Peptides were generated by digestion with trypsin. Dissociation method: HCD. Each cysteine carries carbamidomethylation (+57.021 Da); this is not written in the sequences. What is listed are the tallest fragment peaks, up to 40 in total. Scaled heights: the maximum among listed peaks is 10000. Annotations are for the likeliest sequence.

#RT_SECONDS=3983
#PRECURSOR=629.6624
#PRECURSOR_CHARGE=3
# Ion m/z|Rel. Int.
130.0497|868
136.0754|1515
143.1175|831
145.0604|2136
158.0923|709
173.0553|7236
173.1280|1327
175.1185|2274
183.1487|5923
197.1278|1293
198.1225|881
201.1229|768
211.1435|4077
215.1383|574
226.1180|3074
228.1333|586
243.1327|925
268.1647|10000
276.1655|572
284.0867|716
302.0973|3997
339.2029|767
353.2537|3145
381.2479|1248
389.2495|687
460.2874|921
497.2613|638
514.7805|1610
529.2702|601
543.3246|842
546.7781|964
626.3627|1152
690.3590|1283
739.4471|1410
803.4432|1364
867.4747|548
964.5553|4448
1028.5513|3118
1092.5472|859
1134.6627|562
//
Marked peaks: y1 +R = 175.1185; y2 +T = 276.1655; y3 +L = 389.2495; y4 +A = 460.2874; y9 = 1092.5472; y9^2 = 546.7781; b2 +GD = 173.0553; b3 +E = 302.0973; y1-NH3 = 158.0923; y5-CH4SO = 543.3246; y6-CH4SO = 690.3590; y7-CH4SO = 803.4432; y9-CH4SO = 1028.5513; y9-CH4SO^2 = 514.7805; b3-H2O = 284.0867; a2 = 145.0604; int. PLG = 268.1647; int. IPQ = 339.2029; int. LPLG = 381.2479
Leading candidate: GDELPLGIPQLM[Oxidation]M[Oxidation]ALTR, fairly confident, 90%
Chemical formula: C81H139N21O26S2
Theoretical neutral mass: 1885.9642 Da
Error: +0.6 ppm
Bond coverage: 7 of 16
Stretches of unproven order: G1-D2, L4-I8, P9-M13